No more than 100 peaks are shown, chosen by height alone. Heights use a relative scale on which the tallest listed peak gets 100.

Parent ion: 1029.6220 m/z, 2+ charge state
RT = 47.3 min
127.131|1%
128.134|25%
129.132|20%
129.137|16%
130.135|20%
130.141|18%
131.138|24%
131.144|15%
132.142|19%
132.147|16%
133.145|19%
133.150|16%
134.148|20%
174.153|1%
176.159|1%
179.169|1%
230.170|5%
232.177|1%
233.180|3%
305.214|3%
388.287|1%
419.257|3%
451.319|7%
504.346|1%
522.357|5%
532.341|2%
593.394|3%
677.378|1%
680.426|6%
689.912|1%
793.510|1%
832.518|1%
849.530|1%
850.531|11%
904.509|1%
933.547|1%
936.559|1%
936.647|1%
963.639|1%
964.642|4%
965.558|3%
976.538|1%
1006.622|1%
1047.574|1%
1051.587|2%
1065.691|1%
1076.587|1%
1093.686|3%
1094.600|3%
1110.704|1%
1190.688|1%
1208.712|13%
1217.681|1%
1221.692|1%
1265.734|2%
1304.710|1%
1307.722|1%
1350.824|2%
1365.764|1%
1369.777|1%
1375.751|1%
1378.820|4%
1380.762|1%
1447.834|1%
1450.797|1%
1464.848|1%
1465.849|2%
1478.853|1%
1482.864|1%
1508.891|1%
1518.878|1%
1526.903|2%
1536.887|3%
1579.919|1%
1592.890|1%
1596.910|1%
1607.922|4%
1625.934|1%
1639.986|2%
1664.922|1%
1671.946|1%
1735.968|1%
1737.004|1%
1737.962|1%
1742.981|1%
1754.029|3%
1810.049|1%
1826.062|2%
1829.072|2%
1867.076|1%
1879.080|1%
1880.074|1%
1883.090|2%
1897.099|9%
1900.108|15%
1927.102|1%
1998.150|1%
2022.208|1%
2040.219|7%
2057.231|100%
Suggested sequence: [+304.2071]-NLK[+304.2071]EDGISAAK[+304.2071]
Probability: 99%
PTMs: a TMTpro tag on the N-terminus, a TMTpro tag on K3 and a TMTpro tag on K11; Elemental formula: C72[13C]21H159N17[15N]6O27; Theoretical neutral mass: 2057.2302 Da; Share of listed intensity explained: 65%; Cleavages seen: 10 of 10; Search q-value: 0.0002; Protein match: Guanine nucleotide-binding protein G(o) subunit alpha (Gnao1, P59215); Protein's organism: Rattus norvegicus; Measured neutral mass: 2057.229 Da; Order taken from the database: none
What each peak is: y1 (451.319); y2 (522.357); y3 (593.394); y4 (680.426); y5 (793.510); y6 (850.531); y7 (965.558); y8 (1094.600); y9 (1526.903); y10 (1639.986); b1 (419.257); b2 (532.341); b3 (964.642); b4 (1093.686); b5 (1208.712); b6 (1265.734); b7 (1378.820); b7^2 (689.912); b8 (1465.849); b9 (1536.887); b10 (1607.922); y6-18 (832.518); y8-18 (1076.587); y9-18 (1508.891); b8-18 (1447.834); b9-18 (1518.878); a2 (504.346); a3 (936.647); a4 (1065.691); a7 (1350.824); a10 (1579.919); internal-K[+304.2071]ED (677.378); cleaved tag (305.214); reporter ion (127.131); reporter ion (128.134); reporter ion (129.132); reporter ion (129.137); reporter ion (130.135); reporter ion (130.141); reporter ion (131.138); reporter ion (131.144); reporter ion (132.142); reporter ion (132.147); reporter ion (133.145); reporter ion (133.150); reporter ion (134.148)

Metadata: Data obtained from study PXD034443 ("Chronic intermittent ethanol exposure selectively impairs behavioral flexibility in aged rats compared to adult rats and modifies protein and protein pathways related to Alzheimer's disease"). This sample is of Rattus norvegicus origin. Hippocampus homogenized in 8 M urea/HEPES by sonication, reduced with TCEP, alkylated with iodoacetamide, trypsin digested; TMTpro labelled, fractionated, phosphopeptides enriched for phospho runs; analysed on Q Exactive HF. Sample conditions: material: hippocampus; time: aged (70 weeks old at start); tmt mix: ethanol gavage and water gavage rats; fraction: 7. The protease used was trypsin. Measured on Q Exactive HF.